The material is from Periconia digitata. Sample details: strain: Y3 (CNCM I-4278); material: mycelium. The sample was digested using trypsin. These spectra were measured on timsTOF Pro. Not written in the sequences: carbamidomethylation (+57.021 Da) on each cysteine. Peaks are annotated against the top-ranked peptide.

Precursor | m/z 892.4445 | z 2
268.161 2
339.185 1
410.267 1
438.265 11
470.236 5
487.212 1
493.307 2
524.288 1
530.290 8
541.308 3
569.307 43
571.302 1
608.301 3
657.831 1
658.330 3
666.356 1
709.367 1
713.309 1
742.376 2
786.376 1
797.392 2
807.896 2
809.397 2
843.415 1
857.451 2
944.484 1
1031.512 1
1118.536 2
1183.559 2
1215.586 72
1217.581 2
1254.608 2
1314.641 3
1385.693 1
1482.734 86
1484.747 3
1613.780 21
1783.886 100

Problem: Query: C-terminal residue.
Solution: K, lysine.

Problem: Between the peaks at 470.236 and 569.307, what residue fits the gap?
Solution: A difference of 99.071 is observed; it matches valine (V), residue mass 99.068.

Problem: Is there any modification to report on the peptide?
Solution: No modification to report.

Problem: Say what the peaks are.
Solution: 268.16 [internal PAV] | 470.24 [b5] | 487.21 [internal PSSSQ] | 530.29 [y5] | 569.31 [b6] | 608.30 [y12^2] | 657.83 [y13^2] | 666.36 [b7] | 857.45 [y8] | 944.48 [y9] | 1031.51 [y10] | 1118.54 [y11] | 1183.56 [b12] | 1215.59 [y12] | 1254.61 [b13] | 1314.64 [y13] | 1385.69 [y14] | 1482.73 [y15] | 1613.78 [y16] | 1783.89 [precursor]

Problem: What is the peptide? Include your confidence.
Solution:
1. VAMPAVPSSSQQAPSQAK, 99%

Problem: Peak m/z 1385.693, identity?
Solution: m/z 1385.693 is identified as y14, representing the last 14 residues (AVPSSSQQAPSQAK), charge 1+.

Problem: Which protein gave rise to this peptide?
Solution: Uncharacterized protein (PDIGIT_LOCUS8828, A0A9W4UK71), residues 321 to 338.

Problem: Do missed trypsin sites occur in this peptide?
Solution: None were missed.

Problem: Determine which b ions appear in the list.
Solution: b5, b6, b7, b12 and b13.